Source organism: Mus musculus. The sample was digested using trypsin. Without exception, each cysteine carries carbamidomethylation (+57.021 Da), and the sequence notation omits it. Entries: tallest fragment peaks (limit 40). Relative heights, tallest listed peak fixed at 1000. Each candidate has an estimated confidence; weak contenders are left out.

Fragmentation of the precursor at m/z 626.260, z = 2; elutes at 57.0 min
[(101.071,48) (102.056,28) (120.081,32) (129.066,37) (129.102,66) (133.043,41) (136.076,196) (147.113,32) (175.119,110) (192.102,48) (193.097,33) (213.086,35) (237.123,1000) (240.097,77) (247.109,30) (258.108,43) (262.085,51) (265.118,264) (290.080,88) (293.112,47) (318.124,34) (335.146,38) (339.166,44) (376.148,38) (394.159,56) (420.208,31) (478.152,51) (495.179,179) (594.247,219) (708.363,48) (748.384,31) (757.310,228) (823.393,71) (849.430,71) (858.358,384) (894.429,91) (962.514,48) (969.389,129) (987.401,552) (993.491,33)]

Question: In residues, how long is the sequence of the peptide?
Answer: 9 amino acid residues.

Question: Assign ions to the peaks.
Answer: y1 (175.119), y2 (335.146), y3 (495.179), y4 (594.247), y5 (757.310), y6 (858.358), y7 (987.401), b2 (265.118), b3 (394.159), y2-17 (318.124), y3-17 (478.152), y7-18 (969.389), b2-18 (247.109), b3-18 (376.148), a2 (237.123), int(YE) (293.112), imm E (102.056), imm C(cam) (133.043), imm Y (136.076)

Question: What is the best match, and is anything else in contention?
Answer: TYETYVCCR - 99%

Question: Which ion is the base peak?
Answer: The peak at m/z 237.123 is assigned to a2, which represents the first 2 residues (TY), charge 1+, minus CO.

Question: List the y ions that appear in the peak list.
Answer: y1, y2, y3, y4, y5, y6 and y7.

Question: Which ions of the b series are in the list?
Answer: b2 and b3.